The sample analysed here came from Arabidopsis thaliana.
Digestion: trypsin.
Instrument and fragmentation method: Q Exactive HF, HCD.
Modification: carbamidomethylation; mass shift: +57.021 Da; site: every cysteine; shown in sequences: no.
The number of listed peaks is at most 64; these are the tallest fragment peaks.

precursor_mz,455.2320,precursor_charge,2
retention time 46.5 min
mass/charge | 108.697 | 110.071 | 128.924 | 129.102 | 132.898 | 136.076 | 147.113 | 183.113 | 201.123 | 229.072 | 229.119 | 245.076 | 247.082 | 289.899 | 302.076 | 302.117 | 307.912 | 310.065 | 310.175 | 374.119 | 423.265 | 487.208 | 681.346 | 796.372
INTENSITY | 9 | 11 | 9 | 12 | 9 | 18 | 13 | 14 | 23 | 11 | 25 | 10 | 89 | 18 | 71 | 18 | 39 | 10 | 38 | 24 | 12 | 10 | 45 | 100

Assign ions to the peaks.
| m/z | ion |
|---|---|
| 147.113 | y(1) +K |
| 310.175 | y(2) +Y |
| 423.265 | y(3) +L |
| 681.346 | y(5) +EE |
| 796.372 | y(6) +D |
| 229.119 | b(2) +LD |
| 487.208 | b(4) +EE |
| 129.102 | y(1)-18 |
| 201.123 | a(2) |
| 245.076 | DE internal |
| 374.119 | DEE internal |
| 136.076 | Y immonium |

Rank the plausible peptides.
LDEELYK (almost certain, 99%)

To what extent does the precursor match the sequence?
Expected m/z 455.2318; deviation +0.4 ppm.

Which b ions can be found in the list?
b2 and b4.